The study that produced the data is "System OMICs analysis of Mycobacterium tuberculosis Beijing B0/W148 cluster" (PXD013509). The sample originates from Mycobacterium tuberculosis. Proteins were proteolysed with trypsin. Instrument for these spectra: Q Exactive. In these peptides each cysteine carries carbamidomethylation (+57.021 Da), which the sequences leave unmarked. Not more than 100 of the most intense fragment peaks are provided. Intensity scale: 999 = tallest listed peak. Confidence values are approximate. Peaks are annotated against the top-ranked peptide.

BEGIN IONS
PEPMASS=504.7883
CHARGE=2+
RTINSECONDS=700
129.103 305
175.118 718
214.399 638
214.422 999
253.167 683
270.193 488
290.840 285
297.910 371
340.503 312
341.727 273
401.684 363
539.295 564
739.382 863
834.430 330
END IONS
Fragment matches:
175.118,y1
539.295,y5
739.382,y7
270.193,b2
253.167,b2-NH3
First choice: LRAEAHVGR [highly likely]
Modifications: none
Elemental formula: C42H73N17O12
Explained intensity: 46%
Bond coverage: 3 of 8
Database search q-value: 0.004
Source protein: Probable cytochrome c oxidase subunit 1 (ctaD, P9WP71)
Precursor neutral mass: 1007.562 Da
Order not fixed by the main ion series: L1-R2, A3-E4, A5-G8